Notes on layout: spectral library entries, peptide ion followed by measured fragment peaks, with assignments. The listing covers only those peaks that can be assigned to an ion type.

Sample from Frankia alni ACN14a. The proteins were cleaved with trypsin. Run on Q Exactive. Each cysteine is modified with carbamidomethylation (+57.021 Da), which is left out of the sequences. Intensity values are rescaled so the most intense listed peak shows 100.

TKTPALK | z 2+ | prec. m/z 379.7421
  129.102 100 y1-H2O
  529.335 35 y5
  230.150 21 b2
  428.287 21 y4
  147.113 20 y1
  84.082 15 imm. K-NH3
  130.086 12 y1-NH3
  260.197 12 y2
  511.324 11 y5-H2O
  370.738 10 parent-H2O^2
  270.144 8 TPA internal
  74.061 8 a1
  169.097 7 PA internal
  383.229 6 TPAL internal
  212.140 6 b2-H2O
  329.219 6 y6^2
  331.197 6 b3
  282.181 6 PAL internal
  86.097 6 imm. L/I
  252.135 4 TPA-H2O internal
  185.129 4 AL internal
  320.708 4 y6-NH3^2
  331.235 3 y3
  199.108 3 TP internal
  313.186 3 b3-H2O
  481.276 3 b5-H2O
  70.066 2 imm. P
  213.124 2 b2-NH3
Estimated confidence: very strong

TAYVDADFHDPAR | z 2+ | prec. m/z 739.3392
  343.209 100 y3
  136.076 94 imm. Y
  1043.455 63 y9
  336.155 43 b3
  173.092 40 b2
  1142.523 29 y10
  145.097 26 a2
  742.363 26 y6
  928.427 25 y8
  235.144 22 YV-CO internal
  653.297 18 y11^2
  857.391 18 y7
  175.119 17 y1
  571.766 13 y10^2
  595.295 13 y5
  1305.586 13 y11
  522.231 12 y9^2
  458.236 10 y4
  378.166 10 YVD internal
  263.138 8 YV internal
  464.716 7 y8^2
  1135.467 6 b10
  688.813 4 y12^2
  235.108 4 AY internal
  371.686 4 y6^2
  253.092 3 HD internal
  1026.436 3 y9-NH3
Estimated confidence: very strong

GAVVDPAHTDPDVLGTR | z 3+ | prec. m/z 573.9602
  757.421 100 y7
  175.119 89 y1
  639.825 70 y12^2
  555.782 58 y10^2
  228.135 56 b3
  973.504 50 y9
  546.774 28 y10-H2O^2
  630.820 25 y12-H2O^2
  697.336 25 y13^2
  545.343 23 y5
Estimated confidence: very strong